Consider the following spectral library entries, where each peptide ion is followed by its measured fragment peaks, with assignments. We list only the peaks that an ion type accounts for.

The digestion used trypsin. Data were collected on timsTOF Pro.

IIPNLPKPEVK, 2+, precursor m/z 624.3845
1134.6738:79 y10
1021.5899:755 y9
924.5330:237 y8
810.4960:218 y7
792.4908:56 y7-H2O
697.4177:921 y6
600.3702:199 y5
567.8420:60 y10 2+
551.3438:87 b5
511.2988:1000 y9 2+
502.7845:124 y9-NH3 2+
472.2698:669 y4
462.7756:96 y8 2+
325.1810:237 internal IPN
P(correct): 0.99

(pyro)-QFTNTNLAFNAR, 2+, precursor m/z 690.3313
1205.5392:38 b11
1134.5037:85 b10
1104.5349:55 y10-NH3
1020.4667:141 b9
1003.4822:54 y9-NH3
1003.4514:38 b9-NH3
906.4693:823 y8
889.4437:77 y8-NH3
873.4005:312 b8
856.3731:41 b8-NH3
805.4206:393 y7
802.3671:275 b7
788.3976:61 y7-NH3
784.3554:45 b7-H2O
774.3657:93 a7
681.8253:1000 p-NH3 2+
681.3279:701 p-H2O 2+
672.2524:66 b6-NH3
671.2688:70 b6-H2O
578.2974:413 y5
575.2413:100 b5
557.2321:71 b5-H2O
507.2607:239 y4
490.2357:117 y4-NH3
474.1910:829 b4
456.1859:63 b4-H2O
343.1665:119 y3-NH3
246.1515:36 y2
P(correct): 0.99

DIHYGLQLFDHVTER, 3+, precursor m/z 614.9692
1016.4985:312 y8
940.4868:237 b8
903.4198:662 y7
827.3998:579 b7
807.8895:173 y13 2+
756.3530:880 y6
739.3636:754 y12 2+
730.8541:100 y12-NH3 2+
699.3401:374 b6
671.3368:106 a6
657.8336:500 y11 2+
641.3301:1000 y5
586.2537:534 b5
573.2847:188 y9 2+ M+1
572.7828:176 y9 2+
529.2270:165 b4
504.2698:560 y4
499.2213:183 internal FDHV
471.2295:242 internal IHYG
452.2124:312 y7 2+
405.6843:214 b7-NH3 2+
405.2058:359 y3
400.1593:133 internal FDH
366.1718:714 b3
334.1716:103 internal YGL
301.1262:97 internal HY
P(correct): 0.99

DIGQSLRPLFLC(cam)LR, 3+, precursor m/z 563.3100
1257.6958:39 y10-NH3
918.5142:174 y7
786.9457:45 y13 2+
730.9079:1000 y12 2+ M+1
730.4077:831 y12 2+
721.9057:49 y12-NH3 2+
708.3832:43 y5
701.8912:91 y11 2+
692.8846:141 y11-H2O 2+
637.8610:41 y10 2+
561.3107:106 y4
431.2003:42 y3-NH3
358.2078:43 internal PLF
P(correct): 0.99